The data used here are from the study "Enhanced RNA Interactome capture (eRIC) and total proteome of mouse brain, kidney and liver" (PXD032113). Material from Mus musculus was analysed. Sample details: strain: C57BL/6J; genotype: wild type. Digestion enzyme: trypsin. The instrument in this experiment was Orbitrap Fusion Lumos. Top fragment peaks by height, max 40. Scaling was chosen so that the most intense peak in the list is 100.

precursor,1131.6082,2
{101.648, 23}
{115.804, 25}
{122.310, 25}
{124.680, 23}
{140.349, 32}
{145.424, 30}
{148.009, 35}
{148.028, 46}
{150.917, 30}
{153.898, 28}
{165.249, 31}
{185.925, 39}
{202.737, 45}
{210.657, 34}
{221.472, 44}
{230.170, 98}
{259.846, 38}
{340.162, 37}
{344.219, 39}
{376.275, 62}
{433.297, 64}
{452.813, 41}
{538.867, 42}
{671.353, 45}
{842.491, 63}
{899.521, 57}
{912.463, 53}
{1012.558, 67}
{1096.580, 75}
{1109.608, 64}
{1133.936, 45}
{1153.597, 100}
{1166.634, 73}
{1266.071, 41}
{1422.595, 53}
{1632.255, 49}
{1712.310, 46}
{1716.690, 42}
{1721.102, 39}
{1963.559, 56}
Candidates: {"(+229.16)-TGP(+15.99)P(+15.99)GPSGIAGPP(+15.99)GPP(+15.99)GAAGK(+229.16)": 0.35}
Precursor neutral mass: 2261.202 Da
Fragment ions:
mz,ion
230.170,tag ion
376.275,y1
433.297,y2
671.353,b5
842.491,y7
899.521,y8
912.463,b8
1012.558,y9
1096.580,b10
1109.608,y10
1153.597,b11
1166.634,y11